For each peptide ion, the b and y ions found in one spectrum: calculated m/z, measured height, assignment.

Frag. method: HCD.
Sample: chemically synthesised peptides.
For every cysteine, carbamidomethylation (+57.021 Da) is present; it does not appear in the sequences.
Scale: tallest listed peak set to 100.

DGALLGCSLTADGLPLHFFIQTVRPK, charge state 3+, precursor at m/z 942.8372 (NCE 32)
173.056 ... 17 (b_2)
244.093 ... 100 (b_3)
244.166 ... 2 (y_2)
357.177 ... 46 (b_4)
400.267 ... 5 (y_3)
470.261 ... 8 (b_5)
499.335 ... 1 (y_4)
527.282 ... 3 (b_6)
600.383 ... 5 (y_5)
636.864 ... 7 (y_10^2)
693.406 ... 1 (y_11^2)
728.441 ... 8 (y_6)
741.933 ... 21 (y_12^2)
774.345 ... 2 (b_8)
798.475 ... 2 (y_13^2)
826.985 ... 20 (y_14^2)
841.525 ... 6 (y_7)
884.499 ... 8 (y_15^2)
887.429 ... 1 (b_9)
920.017 ... 10 (y_16^2)
970.541 ... 17 (y_17^2)
988.594 ... 11 (y_8)
1027.083 ... 7 (y_18^2)
1070.599 ... 16 (y_19^2)
1135.662 ... 15 (y_9)
1150.615 ... 9 (y_20^2)
1179.125 ... 48 (y_21^2)
1235.667 ... 17 (y_22^2)
1272.721 ... 9 (y_10)
1292.209 ... 1 (y_23^2)
1385.805 ... 2 (y_11)
1482.858 ... 30 (y_12)
1595.942 ... 1 (y_13)
1652.964 ... 5 (y_14)
1767.990 ... 2 (y_15)
1839.028 ... 1 (y_16)
1940.075 ... 1 (y_17)

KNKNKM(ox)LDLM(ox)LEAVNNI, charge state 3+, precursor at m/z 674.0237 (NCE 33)
132.102 ... 27 (y_1)
246.145 ... 35 (y_2)
360.188 ... 10 (y_3)
371.240 ... 10 (b_3)
485.283 ... 6 (b_4)
494.766 ... 9 (b_8^2)
551.308 ... 17 (b_9^2)
613.378 ... 8 (b_5)
624.826 ... 58 (b_10^2)
681.368 ... 44 (b_11^2)
745.889 ... 61 (b_12^2)
760.413 ... 3 (b_6)
772.420 ... 10 (y_7)
781.407 ... 100 (b_13^2)
830.942 ... 24 (b_14^2)
873.497 ... 6 (b_7)
887.963 ... 13 (b_15^2)
944.985 ... 5 (b_16^2)
946.484 ... 4 (y_16^2)
988.524 ... 9 (b_8)
1101.609 ... 7 (b_9)
1248.644 ... 4 (b_10)

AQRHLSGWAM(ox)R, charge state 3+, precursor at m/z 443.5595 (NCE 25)
175.119 ... 8 (y_1)
197.099 ... 1 (y_3^2)
200.103 ... 3 (b_2)
247.135 ... 30 (b_4^2)
290.139 ... 5 (y_4^2)
303.677 ... 55 (b_5^2)
318.650 ... 2 (y_5^2)
322.154 ... 5 (y_2)
347.193 ... 66 (b_6^2)
356.204 ... 12 (b_3)
362.166 ... 5 (y_6^2)
375.704 ... 20 (b_7^2)
393.191 ... 36 (y_3)
418.708 ... 8 (y_7^2)
468.744 ... 14 (b_8^2)
487.237 ... 2 (y_8^2)
493.263 ... 100 (b_4)
504.262 ... 12 (b_9^2)
565.288 ... 20 (y_9^2)
577.780 ... 4 (b_10^2)
579.271 ... 17 (y_4)
606.347 ... 11 (b_5)
629.317 ... 9 (y_10^2)
636.292 ... 56 (y_5)
693.379 ... 4 (b_6)
723.324 ... 74 (y_6)
750.401 ... 7 (b_7)
836.408 ... 6 (y_7)
936.480 ... 1 (b_8)
1007.517 ... 1 (b_9)

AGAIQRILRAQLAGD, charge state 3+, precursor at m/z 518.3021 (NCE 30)
129.066 ... 9 (b_2)
134.045 ... 41 (y_1)
191.066 ... 50 (y_2)
200.103 ... 3 (b_3)
262.103 ... 5 (y_3)
299.177 ... 1 (b_6^2)
313.187 ... 1 (b_4)
355.719 ... 1 (b_7^2)
375.187 ... 1 (y_4)
441.246 ... 1 (b_5)
490.312 ... 3 (b_9^2)
525.830 ... 5 (b_10^2)
556.830 ... 1 (y_10^2)
589.859 ... 45 (b_11^2)
620.860 ... 9 (y_11^2)
646.401 ... 62 (b_12^2)
677.402 ... 13 (y_12^2)
681.920 ... 100 (b_13^2)
710.431 ... 48 (b_7)
712.920 ... 18 (y_13^2)
730.384 ... 1 (y_7)
741.431 ... 27 (y_14^2)
823.515 ... 1 (b_8)
843.468 ... 1 (y_8)

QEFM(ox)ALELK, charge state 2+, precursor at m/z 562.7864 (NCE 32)
147.113 ... 100 (y_1)
258.108 ... 19 (b_2)
260.197 ... 81 (y_2)
389.239 ... 29 (y_3)
434.236 ... 25 (y_7^2)
502.324 ... 24 (y_4)
573.361 ... 78 (y_5)
720.396 ... 30 (y_6)
867.464 ... 37 (y_7)